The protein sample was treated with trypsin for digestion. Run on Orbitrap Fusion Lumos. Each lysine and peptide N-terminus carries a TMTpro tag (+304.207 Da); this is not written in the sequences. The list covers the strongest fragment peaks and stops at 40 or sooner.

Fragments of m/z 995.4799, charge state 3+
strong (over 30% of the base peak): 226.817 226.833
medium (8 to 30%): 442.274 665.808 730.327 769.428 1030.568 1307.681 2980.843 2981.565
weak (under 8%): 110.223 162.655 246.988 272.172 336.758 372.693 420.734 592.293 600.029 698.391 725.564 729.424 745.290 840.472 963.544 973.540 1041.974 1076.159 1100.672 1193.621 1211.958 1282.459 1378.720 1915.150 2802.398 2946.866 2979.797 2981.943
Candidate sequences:
1) HQQAADNNM[Oxidation]EFANYGPFELLQAR (secure)
Mods: oxidation on M9 | Chemical formula: C124[13C]7H195N35[15N]2O41S | Calculated monoisotopic mass: 2983.4207 Da | Mass error: -1.0 ppm | Explained intensity: 30% | Cleavages seen: 13 of 22 | Measured neutral mass: 2983.418 Da | Order taken from the database: D6-N8, P16-F17, E18-R23
Fragment assignments: b5(2+) 420.734, b1 442.274, b8(2+) 592.293, b9(2+) 665.808, b3 698.391, y6 729.424, b10(2+) 730.327, b4 769.428, b5 840.472, y8 973.540, y9 1030.568, y10 1193.621, y11 1307.681, y12 1378.720